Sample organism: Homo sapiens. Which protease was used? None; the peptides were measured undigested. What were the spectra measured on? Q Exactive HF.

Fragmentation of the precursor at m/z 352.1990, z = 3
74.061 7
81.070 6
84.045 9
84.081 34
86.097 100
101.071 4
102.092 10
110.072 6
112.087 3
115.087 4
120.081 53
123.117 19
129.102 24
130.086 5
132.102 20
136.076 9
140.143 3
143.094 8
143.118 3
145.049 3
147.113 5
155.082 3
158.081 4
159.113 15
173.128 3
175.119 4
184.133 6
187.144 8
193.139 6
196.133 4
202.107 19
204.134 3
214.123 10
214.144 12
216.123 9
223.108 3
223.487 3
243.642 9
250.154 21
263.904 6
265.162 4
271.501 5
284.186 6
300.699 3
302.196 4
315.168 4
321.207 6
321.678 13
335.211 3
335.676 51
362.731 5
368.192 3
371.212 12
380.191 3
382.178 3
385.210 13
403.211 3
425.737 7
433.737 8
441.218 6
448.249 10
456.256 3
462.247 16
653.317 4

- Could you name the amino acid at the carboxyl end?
  That is leucine or isoleucine (L/I).

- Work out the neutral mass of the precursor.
  1053.575 Da, from (m/z − 1.00728) × 3.

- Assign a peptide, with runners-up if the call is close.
  #1 RRMPEVPGL - secure

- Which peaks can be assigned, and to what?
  [(84.045, "imm E-18"), (86.097, "imm L/I"), (112.087, "imm R-17"), (132.102, "y(1)"), (335.676, "b(5)(2+)"), (385.210, "b(6)(2+)"), (433.737, "b(7)(2+)"), (462.247, "b(8)(2+)"), (653.317, "b(5)-17")]